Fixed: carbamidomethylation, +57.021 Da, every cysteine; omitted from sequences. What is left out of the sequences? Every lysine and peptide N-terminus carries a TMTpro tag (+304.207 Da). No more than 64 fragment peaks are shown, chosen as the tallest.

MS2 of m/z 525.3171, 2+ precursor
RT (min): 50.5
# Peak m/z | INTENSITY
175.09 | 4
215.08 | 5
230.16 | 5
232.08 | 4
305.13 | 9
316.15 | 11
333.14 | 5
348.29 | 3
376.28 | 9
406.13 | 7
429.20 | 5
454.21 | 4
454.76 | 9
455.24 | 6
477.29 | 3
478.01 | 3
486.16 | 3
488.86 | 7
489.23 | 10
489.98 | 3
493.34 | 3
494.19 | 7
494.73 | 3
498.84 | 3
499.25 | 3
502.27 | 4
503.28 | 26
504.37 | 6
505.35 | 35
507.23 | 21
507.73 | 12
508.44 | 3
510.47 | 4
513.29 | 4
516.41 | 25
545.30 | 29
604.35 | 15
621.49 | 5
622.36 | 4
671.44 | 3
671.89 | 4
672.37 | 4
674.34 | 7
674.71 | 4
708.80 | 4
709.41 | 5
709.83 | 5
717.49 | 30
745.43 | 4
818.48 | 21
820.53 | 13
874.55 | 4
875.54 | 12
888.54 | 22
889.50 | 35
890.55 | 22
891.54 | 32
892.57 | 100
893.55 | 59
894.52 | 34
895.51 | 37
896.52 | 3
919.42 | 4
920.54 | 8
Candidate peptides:
  AEVLTGR (prob. 98%)
Molecular formula: C39[13C]7H81N11[15N]2O14; Monoisotopic mass: 1048.6201 Da; Precursor error: -0.5 ppm; Share of listed intensity explained: 26%; Residues the ladder does not order: none
Peaks accounted for: 175.09 y1 | 232.08 y2 | 316.15 y3-17 | 333.14 y3 | 348.29 a1 | 376.28 b1 | 477.29 a2 | 505.35 b2 | 516.41 precursor-18^2 | 545.30 y5 | 604.35 b3 | 674.34 y6 | 717.49 b4 | 818.48 b5 | 875.54 b6

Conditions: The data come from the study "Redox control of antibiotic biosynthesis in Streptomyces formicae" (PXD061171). The sample was taken from Streptomyces formicae. Sample conditions: material: whole-cell biomass; medium: SFM agar; time: 5 days growth. For digestion, trypsin was used. Instrument: Orbitrap Eclipse (fragmentation by CID). MS2 resolution: low (0.5 m/z tolerance).